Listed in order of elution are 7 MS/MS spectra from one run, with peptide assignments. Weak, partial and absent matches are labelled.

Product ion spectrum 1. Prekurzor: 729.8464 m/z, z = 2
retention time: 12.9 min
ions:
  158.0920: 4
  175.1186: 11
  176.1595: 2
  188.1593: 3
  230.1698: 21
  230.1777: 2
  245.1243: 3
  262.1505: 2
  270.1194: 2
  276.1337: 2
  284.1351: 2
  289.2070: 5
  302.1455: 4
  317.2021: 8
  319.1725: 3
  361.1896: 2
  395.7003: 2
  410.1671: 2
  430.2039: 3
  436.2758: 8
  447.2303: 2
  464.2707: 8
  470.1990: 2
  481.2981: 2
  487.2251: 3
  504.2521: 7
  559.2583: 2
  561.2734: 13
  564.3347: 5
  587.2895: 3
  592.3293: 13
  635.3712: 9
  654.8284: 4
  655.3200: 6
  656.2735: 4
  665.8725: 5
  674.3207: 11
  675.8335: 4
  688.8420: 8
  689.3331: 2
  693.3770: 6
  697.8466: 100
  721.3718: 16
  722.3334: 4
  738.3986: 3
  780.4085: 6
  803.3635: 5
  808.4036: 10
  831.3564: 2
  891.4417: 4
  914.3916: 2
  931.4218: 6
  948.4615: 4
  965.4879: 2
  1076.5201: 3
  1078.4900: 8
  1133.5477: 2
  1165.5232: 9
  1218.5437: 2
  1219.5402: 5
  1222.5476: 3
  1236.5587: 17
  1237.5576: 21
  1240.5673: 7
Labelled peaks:
y(1)-NH3: 158.0920
y(1): 175.1186
intact tag: 230.1698
y(2)-NH3: 245.1243
y(2): 262.1505
a(1): 289.2070
y(3)-NH3: 302.1455
b(1): 317.2021
y(3): 319.1725
y(4)-NH3: 430.2039
a(2): 436.2758
y(4): 447.2303
b(2): 464.2707
y(5)-NH3: 487.2251
y(5): 504.2521
a(3): 564.3347
y(6)-CH4SO: 587.2895
b(3): 592.3293
y(7)-CH4SO: 674.3207
a(4): 693.3770
parent-CH4SO²⁺: 697.8466
b(4): 721.3718
a(5): 780.4085
y(8)-CH4SO: 803.3635
b(5): 808.4036
b(6)-CH4SO: 891.4417
y(9)-CH4SO: 931.4218
b(7)-CH4SO: 948.4615
b(8)-CH4SO: 1076.5201
y(10)-CH4SO: 1078.4900
b(9)-CH4SO: 1133.5477
Leading candidate: (tmt)-SFQESM(ox)GQGSR
Probability: 0.99
Cleavages seen: 10 of 10
Observed mass: 1457.678 Da

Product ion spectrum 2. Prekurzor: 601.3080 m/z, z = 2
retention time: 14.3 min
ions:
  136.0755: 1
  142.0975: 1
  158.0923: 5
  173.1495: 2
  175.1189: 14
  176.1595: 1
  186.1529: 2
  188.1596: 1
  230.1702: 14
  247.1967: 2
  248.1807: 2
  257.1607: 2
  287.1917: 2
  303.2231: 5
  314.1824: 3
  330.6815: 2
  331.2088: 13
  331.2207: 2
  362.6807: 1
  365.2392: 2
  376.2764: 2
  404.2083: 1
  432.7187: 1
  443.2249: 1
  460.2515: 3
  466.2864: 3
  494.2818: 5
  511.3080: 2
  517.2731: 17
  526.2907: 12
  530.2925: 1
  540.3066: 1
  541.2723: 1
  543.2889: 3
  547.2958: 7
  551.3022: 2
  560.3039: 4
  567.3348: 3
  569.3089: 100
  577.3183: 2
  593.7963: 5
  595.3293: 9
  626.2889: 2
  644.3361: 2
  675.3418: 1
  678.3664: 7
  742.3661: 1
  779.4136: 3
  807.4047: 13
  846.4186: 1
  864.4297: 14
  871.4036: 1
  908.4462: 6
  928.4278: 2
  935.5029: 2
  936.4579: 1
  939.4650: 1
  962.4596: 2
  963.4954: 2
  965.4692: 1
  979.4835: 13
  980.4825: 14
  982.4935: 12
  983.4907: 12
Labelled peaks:
Y immonium: 136.0755
y(1)-NH3: 158.0923
y(1): 175.1189
intact tag: 230.1702
y(2)-NH3: 257.1607
a(1): 303.2231
y(3)-NH3: 314.1824
y(3): 331.2088
b(1): 331.2207
y(4)-NH3: 443.2249
y(4): 460.2515
a(2): 466.2864
b(2): 494.2818
y(5)-CH4SO: 543.2889
a(3): 567.3348
parent-CH4SO²⁺: 569.3089
b(3)-H2O: 577.3183
b(3): 595.3293
y(6)-CH4SO: 644.3361
b(4)-CH4SO: 678.3664
b(4): 742.3661
y(7)-CH4SO: 807.4047
b(6)-CH4SO: 864.4297
b(5): 871.4036
b(6): 928.4278
b(7)-CH4SO: 963.4954
Leading candidate: (tmt)-TYTM(ox)EGVR
Probability: 0.99
Cleavages seen: 7 of 7
Observed mass: 1200.601 Da

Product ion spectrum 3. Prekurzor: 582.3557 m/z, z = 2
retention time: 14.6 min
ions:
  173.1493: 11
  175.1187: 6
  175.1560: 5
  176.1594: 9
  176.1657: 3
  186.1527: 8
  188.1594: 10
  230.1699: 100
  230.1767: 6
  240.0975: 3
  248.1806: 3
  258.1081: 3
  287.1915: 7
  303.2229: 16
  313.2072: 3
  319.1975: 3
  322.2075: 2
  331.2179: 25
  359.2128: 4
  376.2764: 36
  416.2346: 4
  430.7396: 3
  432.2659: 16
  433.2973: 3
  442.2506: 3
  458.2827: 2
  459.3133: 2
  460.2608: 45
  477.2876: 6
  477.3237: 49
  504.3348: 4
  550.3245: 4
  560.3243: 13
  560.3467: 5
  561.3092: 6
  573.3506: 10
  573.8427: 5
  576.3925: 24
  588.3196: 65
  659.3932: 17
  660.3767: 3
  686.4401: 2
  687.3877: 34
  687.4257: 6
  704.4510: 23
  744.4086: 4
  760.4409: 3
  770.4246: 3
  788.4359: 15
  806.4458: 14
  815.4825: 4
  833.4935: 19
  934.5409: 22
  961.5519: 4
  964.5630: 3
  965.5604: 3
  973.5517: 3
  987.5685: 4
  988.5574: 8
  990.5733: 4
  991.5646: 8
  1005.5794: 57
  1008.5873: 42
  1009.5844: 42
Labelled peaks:
intact tag: 230.1699
a(1): 303.2229
b(1): 331.2179
y(1): 376.2764
a(2): 432.2659
b(2)-H2O: 442.2506
y(2)-H2O: 459.3133
b(2): 460.2608
y(2): 477.3237
parent-H2O²⁺: 573.3506
parent-NH3²⁺: 573.8427
a(5): 659.3932
y(5)-H2O: 686.4401
b(5): 687.3877
y(5)-NH3: 687.4257
y(5): 704.4510
a(6): 760.4409
b(6)-H2O: 770.4246
b(6): 788.4359
y(6)-H2O: 815.4825
y(6): 833.4935
Leading candidate: (tmt)-TEGGITK(tmt)
Probability: 0.80
Observed mass: 1162.697 Da

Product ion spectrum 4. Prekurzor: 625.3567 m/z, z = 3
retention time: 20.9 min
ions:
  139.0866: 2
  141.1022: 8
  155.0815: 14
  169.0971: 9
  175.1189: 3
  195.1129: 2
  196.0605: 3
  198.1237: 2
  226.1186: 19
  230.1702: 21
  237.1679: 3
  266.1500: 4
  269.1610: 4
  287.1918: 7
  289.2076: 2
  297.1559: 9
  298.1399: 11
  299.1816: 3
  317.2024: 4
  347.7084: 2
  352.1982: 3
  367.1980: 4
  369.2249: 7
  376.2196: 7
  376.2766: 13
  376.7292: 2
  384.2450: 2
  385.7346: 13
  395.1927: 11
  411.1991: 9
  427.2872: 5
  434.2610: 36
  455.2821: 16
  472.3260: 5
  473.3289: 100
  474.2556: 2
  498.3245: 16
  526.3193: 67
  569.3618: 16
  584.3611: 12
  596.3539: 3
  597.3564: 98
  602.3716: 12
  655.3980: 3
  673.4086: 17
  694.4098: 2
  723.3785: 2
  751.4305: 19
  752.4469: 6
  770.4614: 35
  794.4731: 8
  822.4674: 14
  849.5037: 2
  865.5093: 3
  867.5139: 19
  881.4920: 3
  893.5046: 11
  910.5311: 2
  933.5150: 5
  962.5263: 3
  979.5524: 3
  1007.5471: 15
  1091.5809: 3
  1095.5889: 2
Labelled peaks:
int. PA-CO: 141.1022
int. PG: 155.0815
int. PA: 169.0971
int. PP: 195.1129
int. APG: 226.1186
intact tag: 230.1702
y(2)²⁺: 237.1679
int. PPA: 266.1500
b(1): 287.1918
int. AAPG: 297.1559
int. PAE: 298.1399
y(1): 376.2766
y(5)-H2O²⁺: 376.7292
b(2): 384.2450
y(5)²⁺: 385.7346
int. PPAE: 395.1927
int. PGAAN: 411.1991
a(3): 427.2872
y(6)²⁺: 434.2610
b(3): 455.2821
y(2): 473.3289
a(4): 498.3245
b(4): 526.3193
a(5): 569.3618
y(3)-H2O: 584.3611
b(5): 597.3564
y(3): 602.3716
y(4)-H2O: 655.3980
y(4): 673.4086
b(6): 694.4098
b(7): 751.4305
y(5)-H2O: 752.4469
y(5): 770.4614
a(8): 794.4731
b(8): 822.4674
y(6)-H2O: 849.5037
a(9): 865.5093
y(6): 867.5139
b(9): 893.5046
a(10): 979.5524
b(10): 1007.5471
Leading candidate: (tmt)-GPAAAPGAANPPAEPK(tmt)
Probability: 0.99
Cleavages seen: 15 of 15
Observed mass: 1873.048 Da
Probably mixed in: (tmt)-SPLPQEPPR, charge 2, m/z 625.36; its peaks: y(1) 175.1189, y(3) 369.2249, y(6) 723.3785, b(6) 881.4920, y(8) 933.5150

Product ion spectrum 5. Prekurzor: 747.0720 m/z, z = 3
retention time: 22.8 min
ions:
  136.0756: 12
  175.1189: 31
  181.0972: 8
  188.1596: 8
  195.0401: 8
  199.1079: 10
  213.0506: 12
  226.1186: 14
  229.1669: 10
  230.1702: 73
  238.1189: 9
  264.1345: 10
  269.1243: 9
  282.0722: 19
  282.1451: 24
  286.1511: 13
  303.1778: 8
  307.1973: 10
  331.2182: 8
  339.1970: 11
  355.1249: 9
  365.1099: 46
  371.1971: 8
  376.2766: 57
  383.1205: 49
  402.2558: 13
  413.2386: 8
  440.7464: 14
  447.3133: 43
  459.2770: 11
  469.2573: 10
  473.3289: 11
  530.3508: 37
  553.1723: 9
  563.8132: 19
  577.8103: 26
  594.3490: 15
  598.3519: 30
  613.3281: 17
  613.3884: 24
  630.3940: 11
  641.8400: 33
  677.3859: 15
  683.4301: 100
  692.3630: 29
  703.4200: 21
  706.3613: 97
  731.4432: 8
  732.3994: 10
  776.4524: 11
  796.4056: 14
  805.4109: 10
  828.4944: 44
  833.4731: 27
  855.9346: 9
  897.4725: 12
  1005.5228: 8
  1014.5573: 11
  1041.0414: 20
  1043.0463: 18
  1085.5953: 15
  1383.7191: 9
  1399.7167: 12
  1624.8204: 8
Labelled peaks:
y(1): 175.1189
intact tag: 230.1702
y(2)-NH3: 286.1511
y(2): 303.1778
b(1): 331.2182
int. PTTL: 413.2386
b(7)-NH3²⁺: 440.7464
b(3): 459.2770
b(8)-NH3²⁺: 469.2573
b(10)²⁺: 577.8103
b(4)-NH3: 598.3519
b(11)²⁺: 613.3281
y(5): 630.3940
b(12)²⁺: 641.8400
b(13)²⁺: 706.3613
y(6): 731.4432
b(15)-H2O²⁺: 796.4056
b(15)²⁺: 805.4109
y(7): 828.4944
b(16)²⁺: 855.9346
y(9): 1014.5573
y(10): 1085.5953
y(14): 1399.7167
y(16): 1624.8204
Leading candidate: (tmt)-TGARPQGGAEAGEPTTLLQR
Probability: 0.99
Cleavages seen: 13 of 19
Observed mass: 2238.194 Da

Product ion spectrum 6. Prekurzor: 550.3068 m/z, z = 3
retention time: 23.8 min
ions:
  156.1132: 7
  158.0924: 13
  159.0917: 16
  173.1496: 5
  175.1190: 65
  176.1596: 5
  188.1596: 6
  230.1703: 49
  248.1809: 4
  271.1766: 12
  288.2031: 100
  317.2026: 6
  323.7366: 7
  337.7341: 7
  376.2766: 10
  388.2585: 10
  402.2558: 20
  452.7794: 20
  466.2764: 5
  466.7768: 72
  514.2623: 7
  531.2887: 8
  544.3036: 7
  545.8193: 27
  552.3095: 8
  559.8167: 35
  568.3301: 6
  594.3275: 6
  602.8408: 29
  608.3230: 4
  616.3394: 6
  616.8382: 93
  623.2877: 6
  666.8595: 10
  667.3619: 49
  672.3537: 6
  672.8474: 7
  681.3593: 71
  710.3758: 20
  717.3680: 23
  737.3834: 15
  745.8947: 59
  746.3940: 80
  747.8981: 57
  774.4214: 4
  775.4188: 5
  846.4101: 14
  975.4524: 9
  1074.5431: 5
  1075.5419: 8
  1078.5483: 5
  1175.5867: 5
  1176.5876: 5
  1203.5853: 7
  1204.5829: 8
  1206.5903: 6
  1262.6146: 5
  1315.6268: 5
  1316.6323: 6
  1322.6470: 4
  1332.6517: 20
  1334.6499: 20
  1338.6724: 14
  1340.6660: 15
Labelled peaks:
y(1)-NH3: 158.0924
W immonium: 159.0917
y(1): 175.1190
intact tag: 230.1703
y(2)-NH3: 271.1766
y(2): 288.2031
b(1): 317.2026
b(2)²⁺: 337.7341
b(3)²⁺: 402.2558
b(4)²⁺: 466.7768
y(4)-NH3: 514.2623
y(4): 531.2887
parent-H2O³⁺: 544.3036
b(5)²⁺: 559.8167
b(6)-NH3²⁺: 608.3230
b(6)²⁺: 616.8382
y(8)²⁺: 666.8595
b(7)-H2O²⁺: 672.3537
b(7)-NH3²⁺: 672.8474
b(7)²⁺: 681.3593
y(5): 717.3680
y(6): 846.4101
y(7): 975.4524
Leading candidate: (tmt)-SK(tmt)EEWNEIR
Probability: 0.99
Cleavages seen: 8 of 8
Observed mass: 1647.899 Da

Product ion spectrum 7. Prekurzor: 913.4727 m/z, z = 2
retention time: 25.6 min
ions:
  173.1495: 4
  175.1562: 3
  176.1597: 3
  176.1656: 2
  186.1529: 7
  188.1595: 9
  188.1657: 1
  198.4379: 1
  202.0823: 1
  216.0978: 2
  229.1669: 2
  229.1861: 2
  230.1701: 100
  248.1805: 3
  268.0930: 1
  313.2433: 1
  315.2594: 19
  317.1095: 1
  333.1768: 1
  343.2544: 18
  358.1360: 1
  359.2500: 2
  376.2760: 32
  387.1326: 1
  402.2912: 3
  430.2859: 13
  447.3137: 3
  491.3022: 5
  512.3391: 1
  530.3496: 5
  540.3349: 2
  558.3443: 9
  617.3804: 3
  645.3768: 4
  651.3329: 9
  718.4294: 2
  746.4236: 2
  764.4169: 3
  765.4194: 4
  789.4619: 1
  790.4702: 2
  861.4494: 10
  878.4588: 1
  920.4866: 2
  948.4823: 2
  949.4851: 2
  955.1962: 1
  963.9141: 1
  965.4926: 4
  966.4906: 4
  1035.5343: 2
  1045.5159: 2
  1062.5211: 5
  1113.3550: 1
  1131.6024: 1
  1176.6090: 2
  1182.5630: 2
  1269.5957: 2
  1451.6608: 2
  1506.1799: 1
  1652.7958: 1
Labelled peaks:
int. SN: 202.0823
int. SQ: 216.0978
intact tag: 230.1701
a(1): 315.2594
int. DSN: 317.1095
b(1): 343.2544
y(1)-NH3: 359.2500
y(1): 376.2760
a(2): 402.2912
b(2): 430.2859
y(2): 491.3022
a(3): 530.3496
b(3)-H2O: 540.3349
b(3): 558.3443
a(4): 617.3804
b(4): 645.3768
y(3): 651.3329
a(5): 718.4294
b(5): 746.4236
y(4): 764.4169
b(6): 861.4494
y(5): 878.4588
a(7): 920.4866
b(7): 948.4823
y(6): 965.4926
y(6) iso1: 966.4906
b(8): 1062.5211
Leading candidate: (tmt)-LSQSTDSNLC(cam)DK(tmt)
Probability: 0.99
Cleavages seen: 11 of 11
Observed mass: 1824.931 Da

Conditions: The origin of the sample is Rattus norvegicus. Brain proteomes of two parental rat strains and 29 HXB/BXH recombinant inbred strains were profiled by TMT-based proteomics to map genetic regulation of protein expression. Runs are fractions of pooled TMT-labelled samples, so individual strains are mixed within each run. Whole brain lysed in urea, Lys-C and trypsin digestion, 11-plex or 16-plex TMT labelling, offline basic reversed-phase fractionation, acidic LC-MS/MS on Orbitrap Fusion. Conditions of this sample: material: whole brain. Protease used: trypsin. Spectra were recorded on Orbitrap Fusion using HCD fragmentation.